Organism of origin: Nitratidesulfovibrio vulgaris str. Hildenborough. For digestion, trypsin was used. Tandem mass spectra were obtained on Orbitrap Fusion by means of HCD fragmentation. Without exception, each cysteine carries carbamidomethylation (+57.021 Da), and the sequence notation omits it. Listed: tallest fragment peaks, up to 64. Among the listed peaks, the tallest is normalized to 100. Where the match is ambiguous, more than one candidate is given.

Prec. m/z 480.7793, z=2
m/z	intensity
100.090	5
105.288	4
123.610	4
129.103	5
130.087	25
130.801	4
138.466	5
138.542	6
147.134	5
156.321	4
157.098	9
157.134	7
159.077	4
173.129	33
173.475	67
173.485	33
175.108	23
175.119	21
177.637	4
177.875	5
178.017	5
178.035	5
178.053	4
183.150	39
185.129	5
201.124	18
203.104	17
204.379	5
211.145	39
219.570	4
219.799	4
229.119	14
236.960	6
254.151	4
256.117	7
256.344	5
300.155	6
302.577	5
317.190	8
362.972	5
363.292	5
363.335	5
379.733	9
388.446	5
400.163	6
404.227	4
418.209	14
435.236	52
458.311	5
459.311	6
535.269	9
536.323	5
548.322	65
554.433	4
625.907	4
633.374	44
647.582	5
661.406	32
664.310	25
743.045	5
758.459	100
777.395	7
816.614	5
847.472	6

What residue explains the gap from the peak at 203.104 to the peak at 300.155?
The spacing comes out at 97.051. That corresponds to proline (P), residue mass 97.053.

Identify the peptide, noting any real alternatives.
TTPLLPYR
Chance of being right: 98%
Close rivals: none close

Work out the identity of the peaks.
a2 = 175.108 | y1 = 175.119 | b2 = 203.104 | b3 = 300.155 | y6²⁺ = 379.733 | y3-NH3 = 418.209 | y3 = 435.236 | y4 = 548.322 | y5 = 661.406 | y6 = 758.459

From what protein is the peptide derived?
Anaerobic glycerol-3-phosphate dehydrogenase, subunit A, truncation (DVU_2673, Q728D0), residues 377 to 384.

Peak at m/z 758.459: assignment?
Peak m/z 758.459 -> y6: the last 6 residues (PLLPYR), charge 1+.